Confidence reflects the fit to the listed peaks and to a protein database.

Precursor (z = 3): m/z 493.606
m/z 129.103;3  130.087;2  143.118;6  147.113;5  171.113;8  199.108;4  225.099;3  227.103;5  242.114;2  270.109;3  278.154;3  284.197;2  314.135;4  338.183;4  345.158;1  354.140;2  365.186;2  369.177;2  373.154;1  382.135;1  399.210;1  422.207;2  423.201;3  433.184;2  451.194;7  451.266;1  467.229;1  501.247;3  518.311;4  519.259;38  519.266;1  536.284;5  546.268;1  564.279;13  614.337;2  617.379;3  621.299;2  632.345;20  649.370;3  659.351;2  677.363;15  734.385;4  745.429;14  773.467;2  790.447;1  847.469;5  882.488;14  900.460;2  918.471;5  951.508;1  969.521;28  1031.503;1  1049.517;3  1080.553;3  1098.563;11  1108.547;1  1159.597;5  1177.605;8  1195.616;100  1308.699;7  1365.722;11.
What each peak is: 129.10 y1-18, 130.09 y1-17, 143.12 a2, 147.11 y1, 171.11 b2, 199.11 internal PE-28, 225.10 internal SH, 227.10 internal PE, 242.11 internal PGS, 278.15 y2, 284.20 b3, 314.14 internal PES, 338.18 internal SHI, 354.14 internal ESH, 365.19 y3, 373.15 internal PGSM, 399.21 y11^3, 422.21 y4, 451.19 internal PESH, 451.27 internal SHIL, 467.23 internal ESHI, 501.25 y5-18, 519.26 y5, 564.28 internal PESHI, 614.34 y6-18, 632.35 y6, 677.36 internal PESHIL, 734.39 b7, 745.43 y7, 847.47 b8, 882.49 y8, 951.51 y9-18, 969.52 y9, 1080.55 y10-18, 1098.56 y10, 1177.61 y11-18, 1195.62 y11, 1308.70 y12, 1365.72 y13
Best hit: LGLPESHILPGSMK, 0.99
Theoretical neutral mass: 1477.7963 Da
Matched intensity: 87%
Bonds covered: 13 of 13
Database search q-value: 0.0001

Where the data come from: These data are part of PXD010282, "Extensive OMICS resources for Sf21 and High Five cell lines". Organisms in this study: Spodoptera frugiperda and Trichoplusia ni. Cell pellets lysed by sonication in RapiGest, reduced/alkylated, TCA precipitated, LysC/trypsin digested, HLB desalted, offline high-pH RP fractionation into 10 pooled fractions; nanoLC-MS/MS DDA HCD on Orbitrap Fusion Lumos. Sample conditions: strain: High Five; material: cells; extract: tryptic peptides, high pH reversed-phase prefractionated; method: MaxQuant Andromeda peak list, HCD FTMS. The protease used was trypsin. Multiply charged fragments may be listed at their singly charged m/z, since the data were charge-deconvoluted.